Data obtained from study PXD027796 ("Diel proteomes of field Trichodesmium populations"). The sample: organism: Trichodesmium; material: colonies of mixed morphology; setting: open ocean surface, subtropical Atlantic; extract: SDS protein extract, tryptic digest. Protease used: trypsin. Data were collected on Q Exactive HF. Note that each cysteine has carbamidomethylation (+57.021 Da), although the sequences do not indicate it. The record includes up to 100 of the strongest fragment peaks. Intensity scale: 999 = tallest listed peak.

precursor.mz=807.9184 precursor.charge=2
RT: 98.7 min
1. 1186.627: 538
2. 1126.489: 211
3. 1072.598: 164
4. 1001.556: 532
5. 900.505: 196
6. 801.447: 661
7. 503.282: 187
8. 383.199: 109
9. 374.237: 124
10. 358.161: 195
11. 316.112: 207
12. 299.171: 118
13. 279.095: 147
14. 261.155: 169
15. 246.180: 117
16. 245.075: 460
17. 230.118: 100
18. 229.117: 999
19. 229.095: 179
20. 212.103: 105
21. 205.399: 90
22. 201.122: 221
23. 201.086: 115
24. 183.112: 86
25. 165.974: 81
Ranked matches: {"LDEAGGATAAQIE[+14.0157]INK": 0.35}
Measured neutral mass: 1613.822 Da
Fragment matches: EA internal 201.086, a2+ 201.122, b2+ 229.117, b2+ M+1 230.118, DE internal 245.075, y2+ 261.155, DEA internal 316.112, b3+ 358.161, y3+ 374.237, y8+ 900.505, y9+ 1001.556, y10+ 1072.598, y12+ 1186.627